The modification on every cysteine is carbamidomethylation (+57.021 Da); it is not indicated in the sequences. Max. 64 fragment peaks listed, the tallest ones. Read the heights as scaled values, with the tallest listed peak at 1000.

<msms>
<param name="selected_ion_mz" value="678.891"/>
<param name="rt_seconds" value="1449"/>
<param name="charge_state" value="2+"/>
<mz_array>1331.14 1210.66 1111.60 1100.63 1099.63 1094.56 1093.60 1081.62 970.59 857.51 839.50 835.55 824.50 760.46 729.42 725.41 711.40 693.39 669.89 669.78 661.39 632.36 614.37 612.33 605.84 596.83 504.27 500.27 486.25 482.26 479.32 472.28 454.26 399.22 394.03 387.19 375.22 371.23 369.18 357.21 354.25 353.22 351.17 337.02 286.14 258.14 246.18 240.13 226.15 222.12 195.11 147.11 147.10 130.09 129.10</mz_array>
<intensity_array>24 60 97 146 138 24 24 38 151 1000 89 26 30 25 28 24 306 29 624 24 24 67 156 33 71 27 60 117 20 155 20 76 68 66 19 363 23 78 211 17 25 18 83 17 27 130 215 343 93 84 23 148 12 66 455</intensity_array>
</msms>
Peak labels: y(1) at 147.11 | y(2) at 246.18 | y(3) at 375.22 | y(4) at 504.27 | y(5) at 632.36 | y(6) at 760.46 | y(7) at 857.51 | y(8) at 970.59 | y(9) at 1099.63 | y(10)++ at 614.37 | b(2) at 258.14 | b(3) at 387.19 | b(4) at 500.27 | b(6) at 725.41 | b(9) at 1111.60 | b(10) at 1210.66 | b(10)++ at 605.84 | y(1)-H2O at 129.10 | y(1)-NH3 at 130.09 | y(3)-H2O at 357.21 | y(4)-H2O at 486.25 | y(7)-H2O at 839.50 | y(9)-H2O at 1081.62 | b(2)-H2O at 240.13 | b(3)-H2O at 369.18 | b(4)-H2O at 482.26 | b(9)-H2O at 1093.60 | b(9)-NH3 at 1094.56 | b(10)-H2O++ at 596.83 | a(4) at 472.28 | p-H2O++ at 669.89 | internal PK at 226.15 | internal KEI-H2O at 353.22 | internal PKK at 354.25 | internal KEI at 371.23 | internal PKKEE at 612.33 | internal PKKEEV at 711.40 | y(9) iso1 at 1100.63
Leading candidate: EKEIPKKEEVK (confidence 99%)
Formula: C60H105N15O20
Calculated monoisotopic mass: 1355.7660 Da
Share of listed intensity explained: 90%
Bond coverage: 10 of 10
Order not fixed by the main ion series: none

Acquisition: The sample originates from Homo sapiens. Fragmentation technique: HCD.